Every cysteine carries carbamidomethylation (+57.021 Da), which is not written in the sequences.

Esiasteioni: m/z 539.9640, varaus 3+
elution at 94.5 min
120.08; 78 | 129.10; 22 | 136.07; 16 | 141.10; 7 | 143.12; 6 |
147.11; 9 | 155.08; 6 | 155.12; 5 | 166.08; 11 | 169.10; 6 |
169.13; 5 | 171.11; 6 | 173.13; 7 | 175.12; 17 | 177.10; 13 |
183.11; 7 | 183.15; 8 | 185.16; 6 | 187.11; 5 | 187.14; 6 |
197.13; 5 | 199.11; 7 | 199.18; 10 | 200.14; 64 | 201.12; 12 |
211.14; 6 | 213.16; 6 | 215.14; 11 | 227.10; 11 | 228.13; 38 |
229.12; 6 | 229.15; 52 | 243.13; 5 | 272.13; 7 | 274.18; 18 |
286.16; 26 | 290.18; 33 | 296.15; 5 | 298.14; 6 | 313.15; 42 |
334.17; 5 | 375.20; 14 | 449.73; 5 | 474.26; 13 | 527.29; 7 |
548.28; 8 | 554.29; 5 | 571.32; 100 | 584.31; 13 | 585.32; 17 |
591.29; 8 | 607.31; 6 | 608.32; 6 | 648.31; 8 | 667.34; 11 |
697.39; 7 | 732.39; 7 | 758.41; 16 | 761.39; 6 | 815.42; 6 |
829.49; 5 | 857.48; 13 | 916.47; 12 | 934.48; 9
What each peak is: 175.12: y1 +R, 591.29: y5, 296.15: y5^2, 648.31: y6 +G, 761.39: y7 +L, 272.13: b2 +RD, 548.28: b4 +YL, 758.41: b6 +PL, 857.48: b7 +V, 584.31: y6-CH4SO, 697.39: y7-CH4SO, 527.29: y10-NH3^2, 829.49: a7, 136.07: imm. Y
Proposed sequence: RDYLPLVLGPTAM[Oxidation]R (85%)
Modifications: oxidation on M13
Elemental formula: C72H120N20O20S
Calculated monoisotopic mass: 1616.8708 Da
Backbone bonds with an ion: 7 of 13
Precursor neutral mass: 1616.870 Da
Specificity: one end was not made by the enzyme

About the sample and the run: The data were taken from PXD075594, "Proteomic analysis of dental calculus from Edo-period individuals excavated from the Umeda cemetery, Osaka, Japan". Sample source (organism): Homo sapiens. The sample: material: dental calculus (archaeological). The proteins had been digested by trypsin. Note that the data were acquired on Q Exactive Plus with HCD fragmentation.